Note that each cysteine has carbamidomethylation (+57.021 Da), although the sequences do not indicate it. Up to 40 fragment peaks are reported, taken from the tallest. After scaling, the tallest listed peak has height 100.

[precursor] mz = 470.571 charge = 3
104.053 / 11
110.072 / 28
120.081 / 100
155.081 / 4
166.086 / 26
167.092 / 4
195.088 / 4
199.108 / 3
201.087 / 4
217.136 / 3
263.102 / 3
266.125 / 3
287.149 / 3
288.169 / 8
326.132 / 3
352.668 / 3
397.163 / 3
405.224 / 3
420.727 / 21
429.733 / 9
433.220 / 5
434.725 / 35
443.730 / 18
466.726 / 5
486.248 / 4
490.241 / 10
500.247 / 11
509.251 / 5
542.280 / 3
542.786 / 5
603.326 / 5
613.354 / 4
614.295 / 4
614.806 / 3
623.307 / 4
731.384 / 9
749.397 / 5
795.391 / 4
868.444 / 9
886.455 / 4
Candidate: EALHGLAGHMINF (good)
Modifications: none | Formula: C63H96N18O17S | Monoisotopic mass: 1408.6922 Da | Share of listed intensity explained: 77% | Cleavages seen: 5 of 12 | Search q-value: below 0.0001 | Neutral mass: 1408.691 Da | Stretches of unproven order: E1-A2, L3-G8, I11-N12
Annotation:
  120.081 imm F
  434.725 b(9)-H2O^2+
  110.072 imm H
  166.086 y(1)
  443.730 b(9)^2+
  500.247 b(10)-H2O^2+
  104.053 imm M
  490.241 b(5)-H2O
  731.384 b(8)-H2O
  868.444 b(9)-H2O
  509.251 b(10)^2+
  749.397 b(8)
  433.220 b(4)-H2O
  603.326 b(6)-H2O
  886.455 b(9)
  195.088 HG internal
  167.092 HG-CO internal
  201.087 b(2)
  266.125 AGH internal
  263.102 y(2)-NH3
  397.163 AGHM internal
  326.132 GHM internal

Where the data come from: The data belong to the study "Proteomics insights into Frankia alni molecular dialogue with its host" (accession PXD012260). The sample material stems from Frankia alni ACN14a. Recorded for this sample: strain: ACN14a. Peptides were generated by digestion with trypsin. Instrument: Q Exactive.